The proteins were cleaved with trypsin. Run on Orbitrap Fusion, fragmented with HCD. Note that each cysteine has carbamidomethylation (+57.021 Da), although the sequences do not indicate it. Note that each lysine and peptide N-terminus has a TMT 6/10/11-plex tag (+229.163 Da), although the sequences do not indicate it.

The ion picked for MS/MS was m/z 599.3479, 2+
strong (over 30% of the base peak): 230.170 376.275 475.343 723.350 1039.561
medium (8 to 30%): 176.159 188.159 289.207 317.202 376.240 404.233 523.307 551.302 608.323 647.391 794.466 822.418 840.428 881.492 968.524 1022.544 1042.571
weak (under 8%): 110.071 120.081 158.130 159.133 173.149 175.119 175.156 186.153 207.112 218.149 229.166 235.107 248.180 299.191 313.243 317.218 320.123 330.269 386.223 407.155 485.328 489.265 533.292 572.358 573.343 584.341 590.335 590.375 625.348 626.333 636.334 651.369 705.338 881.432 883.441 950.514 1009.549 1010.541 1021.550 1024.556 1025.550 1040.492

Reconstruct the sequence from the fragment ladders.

The neutral mass of the precursor (m/z 599.3479, 2+) is 1196.681 Da.

y fragments, read from the C-terminus, starting with one water and one proton (19.018):
y1 376.275: +357.257 = K(+229.16)
y2 475.343: +99.068 = V
y3 590.375: +115.032 = D
y4 647.391: +57.016 = G
y5 794.466: +147.075 = F
y6 881.492: +87.026 = S
From: last y ion; to: whole peptide (MH+); difference: 316.20 = S with the terminal +229.16

b series, read from the N-terminus, beginning at a proton (1.007):
b1 317.202: +316.195 = S with the terminal +229.16
b2 404.233: +87.031 = S
b3 551.302: +147.069 = F
b4 608.323: +57.021 = G
b5 723.350: +115.027 = D
b6 822.418: +99.068 = V
(MH+ - H2O) less the final b ion: 357.26 = K(+229.16)

matched_peptide = SSFGDVK; calculated_mass = 1196.681 Da.

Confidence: 99%
Annotation: y1 at 376.275, y2 at 475.343, y3 at 590.375, y4 at 647.391, y5 at 794.466, y6 at 881.492, b1 at 317.202, b2 at 404.233, b3 at 551.302, b4 at 608.323, b5 at 723.350, b6 at 822.418, y3-H2O at 572.358, y3-NH3 at 573.343, b2-H2O at 386.223, b3-H2O at 533.292, b5-H2O at 705.338, a1 at 289.207, a2 at 376.240, a3 at 523.307, precursor-H2O++ at 590.335, int(SF-CO) at 207.112, int(SF) at 235.107, int(FGD) at 320.123, int(SFGD) at 407.155, imm F at 120.081, intact tag at 230.170